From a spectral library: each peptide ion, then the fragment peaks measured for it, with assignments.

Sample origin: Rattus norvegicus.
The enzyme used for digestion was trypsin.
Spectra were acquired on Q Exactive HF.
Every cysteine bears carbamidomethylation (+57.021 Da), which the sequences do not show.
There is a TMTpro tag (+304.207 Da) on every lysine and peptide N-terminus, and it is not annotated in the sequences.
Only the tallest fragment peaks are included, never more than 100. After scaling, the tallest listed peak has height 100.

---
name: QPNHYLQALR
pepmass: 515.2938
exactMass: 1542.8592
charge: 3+
peakList:
  110.071: 100  # imm(H)
  111.068: 3
  112.087: 2  # imm(R-NH3)
  115.087: 3
  116.071: 2
  120.081: 4
  136.076: 16  # imm(Y)
  157.134: 2
  158.092: 5  # y1-NH3
  167.082: 4
  175.119: 19  # y1
  200.103: 2
  212.103: 5
  218.056: 2
  230.170: 5
  233.180: 2
  242.150: 2
  249.160: 2
  271.177: 4  # y2-NH3
  273.135: 5
  288.203: 3  # y2
  301.130: 4
  304.141: 3
  305.215: 12  # tag ion
  313.188: 6  # LQA internal
  322.241: 5
  323.225: 10
  332.136: 3
  342.214: 4  # y3-NH3
  359.241: 6  # y3
  368.706: 3
  369.207: 6
  377.220: 4
  382.703: 2  # b4-NH3 2+
  388.288: 2
  391.217: 3  # b4 2+
  391.719: 7
  405.279: 8  # a1
  406.262: 3
  433.273: 66  # b1
  440.283: 7
  451.320: 11
  471.275: 3
  487.300: 18  # y4
  491.279: 2
  505.294: 2
  522.357: 3
  547.353: 3
  590.347: 2
  600.351: 3
  600.383: 13  # y5
  601.386: 53
  616.373: 2  # a3
  617.377: 6
  644.369: 15  # b3
  645.372: 44
  718.409: 2
  738.409: 8
  748.425: 2
  754.436: 16
  763.447: 8  # y6
  764.450: 20
  765.403: 10
  765.453: 47
  774.433: 2
  775.437: 3
  782.430: 4
  783.433: 11
  831.491: 2
  876.565: 2
  901.509: 5
  902.512: 21
  917.499: 3
  946.498: 4
  983.503: 2
  999.528: 3
  1016.552: 8
  1024.623: 2
  1027.525: 3
  1042.555: 1
  1053.621: 10
  1059.580: 4
  1076.611: 2
  1096.581: 13
  1113.607: 37
  1167.704: 5
  1170.616: 2
  1187.639: 2
  1223.654: 2
  1235.655: 2
  1335.754: 2
  1347.755: 2
  1364.779: 4
  1373.730: 2
  1375.751: 4
  1392.774: 10
  1529.849: 8
  1546.872: 6
  1742.091: 2
  1907.248: 2
Posterior probability: 99%